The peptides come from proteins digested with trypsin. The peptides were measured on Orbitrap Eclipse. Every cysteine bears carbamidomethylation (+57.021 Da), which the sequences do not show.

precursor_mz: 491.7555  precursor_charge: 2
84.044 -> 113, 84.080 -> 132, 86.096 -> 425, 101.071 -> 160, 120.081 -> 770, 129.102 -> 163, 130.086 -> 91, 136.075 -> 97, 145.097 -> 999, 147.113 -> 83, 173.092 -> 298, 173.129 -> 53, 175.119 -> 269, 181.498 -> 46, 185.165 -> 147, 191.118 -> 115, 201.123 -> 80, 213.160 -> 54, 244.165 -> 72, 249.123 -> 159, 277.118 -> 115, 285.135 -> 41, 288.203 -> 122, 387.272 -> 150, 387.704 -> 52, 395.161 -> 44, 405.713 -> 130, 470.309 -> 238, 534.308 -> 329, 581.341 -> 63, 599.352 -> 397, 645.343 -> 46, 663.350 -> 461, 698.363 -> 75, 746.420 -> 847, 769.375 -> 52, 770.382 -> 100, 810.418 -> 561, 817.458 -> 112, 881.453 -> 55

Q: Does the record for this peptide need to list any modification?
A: Yes. Modification(s): oxidation on M5.

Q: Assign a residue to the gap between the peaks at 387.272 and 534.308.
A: Gap of 147.036 observed, consistent with residue mass 147.035 for methionine (M) with oxidation.

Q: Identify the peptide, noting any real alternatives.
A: TAFEM[Oxidation]VIR - confident, 99%

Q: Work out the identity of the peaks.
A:
145.097	a2
746.420	y6-CH4SO
120.081	Imm-F
810.418	y6
663.350	y5
86.096	Imm-L/I
599.352	y5-CH4SO
534.308	y4
173.092	b2
175.119	y1
470.309	y4-CH4SO
249.123	int(FE-CO)
387.272	y3
185.165	int(VI-CO)
405.713	y6²⁺
288.203	y2
277.118	int(FE)
84.044	Imm-E-H2O
817.458	y7-CH4SO
881.453	y7
213.160	int(VI)
645.343	y5-H2O

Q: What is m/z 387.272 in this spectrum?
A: The peak at m/z 387.272 is the ion y3, which here means the last 3 residues (VIR), charge 1+.

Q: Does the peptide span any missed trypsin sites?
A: No missed sites.

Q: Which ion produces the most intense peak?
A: The peak at m/z 145.097 comes from a2, that is, the first 2 residues (TA), charge 1+, minus CO.